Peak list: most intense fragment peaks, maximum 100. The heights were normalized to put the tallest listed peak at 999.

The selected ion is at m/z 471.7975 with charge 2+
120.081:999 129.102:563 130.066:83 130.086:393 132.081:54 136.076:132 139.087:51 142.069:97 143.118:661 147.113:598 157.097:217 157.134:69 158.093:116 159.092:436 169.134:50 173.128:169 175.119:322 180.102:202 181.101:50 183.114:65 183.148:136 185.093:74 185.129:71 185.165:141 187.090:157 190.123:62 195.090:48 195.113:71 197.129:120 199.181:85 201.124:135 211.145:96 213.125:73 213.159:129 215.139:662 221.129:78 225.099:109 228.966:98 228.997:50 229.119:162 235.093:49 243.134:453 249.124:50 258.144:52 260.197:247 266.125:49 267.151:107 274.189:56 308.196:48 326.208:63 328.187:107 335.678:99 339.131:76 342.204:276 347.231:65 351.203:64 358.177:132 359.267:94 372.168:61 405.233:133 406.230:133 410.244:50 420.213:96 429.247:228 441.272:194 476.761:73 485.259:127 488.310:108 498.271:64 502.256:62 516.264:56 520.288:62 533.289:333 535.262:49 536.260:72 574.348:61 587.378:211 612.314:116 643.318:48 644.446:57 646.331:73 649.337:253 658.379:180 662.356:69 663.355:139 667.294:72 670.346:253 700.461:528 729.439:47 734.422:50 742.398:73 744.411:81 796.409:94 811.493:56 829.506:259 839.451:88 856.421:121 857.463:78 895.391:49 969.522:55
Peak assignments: 215.139 a_2, 147.113 y_1, 129.102 y_1-H2O, 700.461 y_6, 243.134 b_2, 130.086 y_1-NH3, 342.204 internal ELV, 829.506 y_7, 260.197 y_2, 587.378 y_5, 441.272 internal LVEV, 488.310 y_4, 328.187 internal VEV, 359.267 y_3, 811.493 y_7-H2O
Assignment: LELVEVIK
Confidence: confident
Lower-ranked matches: none
Chemical formula: C44H79N9O13
Precursor mass error: +0.8 ppm
Matched intensity: 32%
Cleavages seen: 7 of 7
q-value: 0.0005

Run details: Protease for the digest: trypsin. Spectra were recorded on Orbitrap Exploris 480 using HCD fragmentation.